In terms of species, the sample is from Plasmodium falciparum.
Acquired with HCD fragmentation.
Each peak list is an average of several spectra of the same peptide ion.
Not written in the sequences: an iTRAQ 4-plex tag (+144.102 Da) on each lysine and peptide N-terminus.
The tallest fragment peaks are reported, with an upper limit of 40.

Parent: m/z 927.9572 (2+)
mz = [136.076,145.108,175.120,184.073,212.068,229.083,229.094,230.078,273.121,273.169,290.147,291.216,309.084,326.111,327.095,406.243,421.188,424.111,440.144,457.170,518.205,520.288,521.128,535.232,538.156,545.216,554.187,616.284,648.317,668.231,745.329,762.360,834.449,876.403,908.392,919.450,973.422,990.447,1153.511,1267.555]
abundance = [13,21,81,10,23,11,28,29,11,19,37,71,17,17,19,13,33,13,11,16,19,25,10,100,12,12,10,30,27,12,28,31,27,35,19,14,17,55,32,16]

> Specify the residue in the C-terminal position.
That is lysine (K).

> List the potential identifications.
QNNDEYISNINDK
Confidence: very high

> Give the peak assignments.
| m/z | ion |
|---|---|
| 136.076 | immonium Y |
| 145.108 | cleaved tag |
| 273.169 | b1 |
| 291.216 | y1 |
| 406.243 | y2 |
| 520.288 | y3 |
| 616.284 | b4 |
| 745.329 | b5 |
| 834.449 | y6 |
| 908.392 | b6 |
| 919.450 | prec-NH3++ |

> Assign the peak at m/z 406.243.
What appears at m/z 406.243 is y2, namely the last 2 residues (DK), charge 1+.

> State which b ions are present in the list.
b1, b4, b5 and b6.

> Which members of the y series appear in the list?
y1, y2, y3 and y6.